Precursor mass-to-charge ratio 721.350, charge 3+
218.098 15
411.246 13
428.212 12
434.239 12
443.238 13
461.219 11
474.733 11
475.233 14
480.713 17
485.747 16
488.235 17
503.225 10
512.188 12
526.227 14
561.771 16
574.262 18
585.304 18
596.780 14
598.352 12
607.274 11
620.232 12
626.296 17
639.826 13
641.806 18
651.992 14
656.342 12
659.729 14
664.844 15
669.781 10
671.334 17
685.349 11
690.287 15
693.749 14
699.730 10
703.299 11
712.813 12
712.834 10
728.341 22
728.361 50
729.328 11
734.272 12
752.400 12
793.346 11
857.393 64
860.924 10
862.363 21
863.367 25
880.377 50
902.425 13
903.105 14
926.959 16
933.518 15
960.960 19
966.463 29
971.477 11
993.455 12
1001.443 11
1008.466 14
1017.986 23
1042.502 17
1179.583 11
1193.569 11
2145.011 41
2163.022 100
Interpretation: KNNYSADSIQALEGMEHVR
P(correct): 0.99
Modifications: none
Elemental formula: C90H144N28O32S
Calculated monoisotopic mass: 2161.0222 Da
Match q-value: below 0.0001
Source protein: DNA gyrase subunit B (gyrB, A0A1M7C1Y7)
Assigned peaks: y3+ 411.246, y5+ 671.334, y6+ 728.341, y7+ 857.393, y8++ 485.747, y12++ 685.349, b5+ 607.274, b7+ 793.346, b8+ 880.377, b9+ 993.455, b11++ 596.780, y18-H2O++ 1008.466, b4-NH3+ 503.225, b8-H2O+ 862.363, b8-NH3+ 863.367, b9-H2O++ 488.235

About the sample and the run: The specimen is from Flavobacterium johnsoniae. Sample details: medium: CYE medium. The sample was digested using trypsin. MS/MS acquired on timsTOF Pro.